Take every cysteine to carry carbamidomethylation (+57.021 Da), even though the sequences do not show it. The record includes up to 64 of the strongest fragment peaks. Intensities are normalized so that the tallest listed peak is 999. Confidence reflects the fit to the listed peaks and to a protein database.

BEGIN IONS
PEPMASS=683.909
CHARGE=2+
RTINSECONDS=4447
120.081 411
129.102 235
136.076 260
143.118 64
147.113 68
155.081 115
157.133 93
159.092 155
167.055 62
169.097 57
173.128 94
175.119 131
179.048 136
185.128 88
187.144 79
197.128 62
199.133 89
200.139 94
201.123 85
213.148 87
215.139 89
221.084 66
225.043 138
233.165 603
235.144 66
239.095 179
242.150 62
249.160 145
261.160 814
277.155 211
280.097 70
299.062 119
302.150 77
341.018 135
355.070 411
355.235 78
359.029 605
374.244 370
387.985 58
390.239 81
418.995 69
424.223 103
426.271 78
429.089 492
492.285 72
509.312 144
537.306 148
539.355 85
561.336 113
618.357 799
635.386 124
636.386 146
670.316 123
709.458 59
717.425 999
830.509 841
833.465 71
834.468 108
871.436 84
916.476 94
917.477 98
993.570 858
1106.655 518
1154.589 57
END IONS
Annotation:
  175.119 y1
  561.336 y5
  618.357 y6
  717.425 y7
  830.509 y8
  993.570 y9
  1106.655 y10
  261.160 b2
  374.244 b3
  537.306 b4
  233.165 a2
  509.312 a4
  173.128 internal-LS-CO
  201.123 internal-LS
  249.160 internal-LY-CO
  277.155 internal-LY
  390.239 internal-LYI
  424.223 internal-FLY
  120.081 immonium F
  136.076 immonium Y
Sequence: LFLYIVGSVLSR
Confidence: high
Close rivals: none in contention
Mods: none
Calculated mass: 1365.8020 Da
Share of listed intensity explained: 59%
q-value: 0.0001
From protein: Probable ubiquitin carboxyl-terminal hydrolase FAF (faf, P55824)
Protein positions: 1276-1287
Protein's organism: Drosophila melanogaster
Stretches of unproven order: L1-F2, S8-S11

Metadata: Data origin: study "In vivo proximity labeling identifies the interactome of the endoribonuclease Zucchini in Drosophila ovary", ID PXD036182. The sample under study is from Drosophila melanogaster. Sample conditions: material: ovary; genotype: transgenic Zucchini-TurboID; treatment: bait: Zucchini-TurboID; extract: streptavidin-enriched biotinylated peptides. Protease used: trypsin. Run on Orbitrap Eclipse, fragmented with HCD.